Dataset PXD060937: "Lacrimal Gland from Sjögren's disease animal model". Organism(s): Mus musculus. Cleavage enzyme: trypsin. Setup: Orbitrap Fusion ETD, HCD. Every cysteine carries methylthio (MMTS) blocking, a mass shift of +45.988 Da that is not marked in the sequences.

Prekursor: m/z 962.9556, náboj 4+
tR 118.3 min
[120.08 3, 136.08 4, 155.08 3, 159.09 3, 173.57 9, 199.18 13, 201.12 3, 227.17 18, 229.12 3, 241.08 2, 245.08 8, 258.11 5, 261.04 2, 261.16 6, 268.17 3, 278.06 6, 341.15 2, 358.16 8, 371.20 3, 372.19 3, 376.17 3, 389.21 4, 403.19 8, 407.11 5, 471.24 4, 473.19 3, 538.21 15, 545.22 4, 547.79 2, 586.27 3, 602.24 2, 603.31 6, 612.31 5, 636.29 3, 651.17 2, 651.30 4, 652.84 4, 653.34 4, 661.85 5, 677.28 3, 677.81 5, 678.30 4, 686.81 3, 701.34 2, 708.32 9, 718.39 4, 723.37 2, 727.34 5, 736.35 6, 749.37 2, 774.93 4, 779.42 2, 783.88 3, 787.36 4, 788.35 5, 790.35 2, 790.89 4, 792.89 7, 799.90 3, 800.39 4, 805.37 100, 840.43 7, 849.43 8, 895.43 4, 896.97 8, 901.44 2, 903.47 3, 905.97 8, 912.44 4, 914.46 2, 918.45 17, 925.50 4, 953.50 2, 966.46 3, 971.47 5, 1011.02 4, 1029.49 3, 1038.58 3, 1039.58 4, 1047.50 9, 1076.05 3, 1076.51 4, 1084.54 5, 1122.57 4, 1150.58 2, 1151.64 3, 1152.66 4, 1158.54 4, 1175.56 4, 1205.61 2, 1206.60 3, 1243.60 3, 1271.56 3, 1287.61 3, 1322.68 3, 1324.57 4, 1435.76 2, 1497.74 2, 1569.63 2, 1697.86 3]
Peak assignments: y3 +GGK at 261.16, y4 +Q at 389.21, y5 +C at 538.21, y6 +L at 651.30, y7 +G at 708.32, y8 +P at 805.37, y8^2 at 403.19, y9 +L at 918.45, y10 +E at 1047.50, y11 +Q at 1175.56, y32^3 at 1158.54, b2 +IL at 227.17, b3 +C at 376.17, b10 at 1076.51, b12 +PN at 1287.61, b14 +PI at 1497.74, b14^2 at 749.37, b15^2 +T at 799.90, b16 +V at 1697.86, b16^2 at 849.43, b17^2 +I at 905.97, b20^2 +LED at 1084.54, y4-NH3 at 372.19, y8-NH3 at 788.35, y9-NH3 at 901.44, y10-H2O at 1029.49, b3-H2O at 358.16, b15-H2O^2 at 790.89, b16-H2O^2 at 840.43, b17-H2O^2 at 896.97, b18-H2O^2 at 953.50, b20-NH3^2 at 1076.05, a2 at 199.18, int PG at 155.08, int TV at 201.12, int DI at 229.12, int ED at 245.08, int QE at 258.11, int LPG at 268.17, int CQ at 278.06, int PGGE at 341.15, int ECQ at 407.11, int ILED at 471.24, int EDID at 473.19, int PGLCQ at 545.22, int PGLCQG at 602.24, immonium F at 120.08, b15^2 isotope at 800.39
Interpretation: ILCPGGEGFRPNPITVILEDIDECQELPGLCQGGK - 99%
Modified residues: only the fixed ones | Elemental formula: C164H266N42O52S6 | Calculated mass: 3847.7786 Da | Intensity explained: 66% | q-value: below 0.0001 | Species: Mus musculus | Precursor neutral mass: 3847.793 Da